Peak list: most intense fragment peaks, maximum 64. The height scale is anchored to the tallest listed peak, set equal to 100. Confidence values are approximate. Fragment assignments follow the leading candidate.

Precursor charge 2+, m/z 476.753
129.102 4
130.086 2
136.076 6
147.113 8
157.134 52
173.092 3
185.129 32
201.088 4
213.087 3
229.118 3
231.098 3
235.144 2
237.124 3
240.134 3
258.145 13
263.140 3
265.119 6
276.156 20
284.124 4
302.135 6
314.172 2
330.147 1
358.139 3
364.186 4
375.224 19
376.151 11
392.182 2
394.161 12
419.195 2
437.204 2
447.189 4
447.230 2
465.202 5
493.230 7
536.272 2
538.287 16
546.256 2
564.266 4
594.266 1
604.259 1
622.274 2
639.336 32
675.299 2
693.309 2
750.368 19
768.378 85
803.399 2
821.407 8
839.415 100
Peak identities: y1 +K = 147.113, y2 +E = 276.156, y3 +V = 375.224, y4 +Y = 538.287, y5 +T = 639.336, y6 +E = 768.378, y7 +A = 839.415, b2 +LA = 185.129, b3 +E = 314.172, y1-H2O = 129.102, y1-NH3 = 130.086, y2-H2O = 258.145, y6-H2O = 750.368, y7-H2O = 821.407, a2 = 157.134, AE-CO internal = 173.092, AE internal = 201.088, ET-H2O internal = 213.087, VE internal = 229.118, ET internal = 231.098, YV-CO internal = 235.144, TY-CO internal = 237.124, YV internal = 263.140, TY internal = 265.119, AET-H2O internal = 284.124, AET internal = 302.135, TYV internal = 364.186, ETY-H2O internal = 376.151, YVE internal = 392.182, ETY internal = 394.161, AETY internal = 465.202, ETYV internal = 493.230, immonium Y = 136.076
Peptide matches:
* LAETYVEK (prob. 99%)
Elemental formula: C43H69N9O15
Matched intensity: 93%
Backbone bonds with an ion: 7 of 7
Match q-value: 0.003
Protein: Putative rRNA methyltransferase (LOC113506023, A0A7E5WV27)
Neutral mass: 951.491 Da
Order not fixed by the main ion series: none

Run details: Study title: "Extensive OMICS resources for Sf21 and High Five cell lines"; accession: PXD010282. Species in the dataset: Spodoptera frugiperda and Trichoplusia ni. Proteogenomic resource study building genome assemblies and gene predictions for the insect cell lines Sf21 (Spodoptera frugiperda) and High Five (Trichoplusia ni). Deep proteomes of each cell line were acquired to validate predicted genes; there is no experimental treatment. Sample conditions: strain: High Five; material: cells; extract: tryptic peptides, high pH reversed-phase prefractionated; method: MaxQuant Andromeda peak list, HCD FTMS. The digest was prepared with trypsin. Note that fragments of known charge are reported as if singly charged.